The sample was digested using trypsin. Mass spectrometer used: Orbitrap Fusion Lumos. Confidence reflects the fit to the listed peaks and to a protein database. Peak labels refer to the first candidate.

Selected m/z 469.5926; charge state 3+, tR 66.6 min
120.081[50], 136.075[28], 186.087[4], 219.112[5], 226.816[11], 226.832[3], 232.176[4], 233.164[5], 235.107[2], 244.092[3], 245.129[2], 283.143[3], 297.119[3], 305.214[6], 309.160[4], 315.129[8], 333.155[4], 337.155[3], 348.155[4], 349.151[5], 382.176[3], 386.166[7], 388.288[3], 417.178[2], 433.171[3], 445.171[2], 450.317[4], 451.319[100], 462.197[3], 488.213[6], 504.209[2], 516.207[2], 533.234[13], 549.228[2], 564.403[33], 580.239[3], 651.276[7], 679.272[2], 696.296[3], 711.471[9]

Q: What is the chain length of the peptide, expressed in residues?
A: 9 amino acid residues.

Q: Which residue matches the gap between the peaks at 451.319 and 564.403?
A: A gap of 113.084 fits leucine or isoleucine (L/I), residue mass 113.084.

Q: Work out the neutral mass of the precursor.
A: That works out to 1405.756 Da: (m/z − 1.00728) × 3.

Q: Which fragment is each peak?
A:
ion	m/z
y1 +K[+304.2071]	451.319
y2 +I	564.403
y3 +F	711.471
b2 +FA	219.112
b3 +E	348.155
b4 +N	462.197
b5 +A	533.234
b6 +Y	696.296
b4-NH3	445.171
b5-NH3	516.207
b6-NH3	679.272
int(NA)	186.087
int(AY)	235.107
int(EN)	244.092
int(AEN-H2O)	297.119
int(AEN)	315.129
int(NAY)	349.151
int(AYF)	382.176
int(AENA)	386.166
immonium F	120.081
immonium Y	136.075
cleaved tag	305.214

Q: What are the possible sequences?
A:
  FAENAYFIK[+304.2071]	confident, 99%

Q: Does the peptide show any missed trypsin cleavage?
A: The peptide contains none.

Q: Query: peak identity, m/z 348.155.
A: Assignment for m/z 348.155: b3, i.e. the first 3 residues (FAE), charge 1+.

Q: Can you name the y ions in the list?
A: y1, y2 and y3.

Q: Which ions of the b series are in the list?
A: b2, b3, b4, b5 and b6.